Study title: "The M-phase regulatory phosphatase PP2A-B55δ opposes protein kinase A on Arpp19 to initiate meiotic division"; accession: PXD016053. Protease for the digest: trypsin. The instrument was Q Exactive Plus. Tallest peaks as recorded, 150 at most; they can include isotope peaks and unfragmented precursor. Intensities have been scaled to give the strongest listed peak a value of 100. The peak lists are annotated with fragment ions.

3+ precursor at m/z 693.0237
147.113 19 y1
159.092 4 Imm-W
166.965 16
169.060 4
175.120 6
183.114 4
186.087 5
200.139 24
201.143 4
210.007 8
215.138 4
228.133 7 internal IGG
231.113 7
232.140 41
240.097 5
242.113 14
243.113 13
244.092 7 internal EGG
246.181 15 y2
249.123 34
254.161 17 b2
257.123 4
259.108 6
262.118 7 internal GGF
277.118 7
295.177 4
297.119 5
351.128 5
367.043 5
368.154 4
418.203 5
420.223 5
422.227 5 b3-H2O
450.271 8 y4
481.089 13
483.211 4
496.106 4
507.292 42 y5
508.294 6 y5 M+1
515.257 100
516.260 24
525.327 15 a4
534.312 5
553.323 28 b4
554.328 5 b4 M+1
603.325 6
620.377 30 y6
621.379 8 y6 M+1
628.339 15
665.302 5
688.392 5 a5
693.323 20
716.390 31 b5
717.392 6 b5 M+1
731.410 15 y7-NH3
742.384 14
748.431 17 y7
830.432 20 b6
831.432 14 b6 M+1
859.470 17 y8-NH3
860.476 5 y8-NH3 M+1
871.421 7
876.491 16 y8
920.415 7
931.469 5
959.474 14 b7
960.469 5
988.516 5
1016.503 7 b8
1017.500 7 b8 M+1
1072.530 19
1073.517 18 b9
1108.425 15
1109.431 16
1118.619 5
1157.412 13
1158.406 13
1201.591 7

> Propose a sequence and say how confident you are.
RPWLYNEGGQQQIGGFVK
Confidence: secure, 99%
Runners-up: none close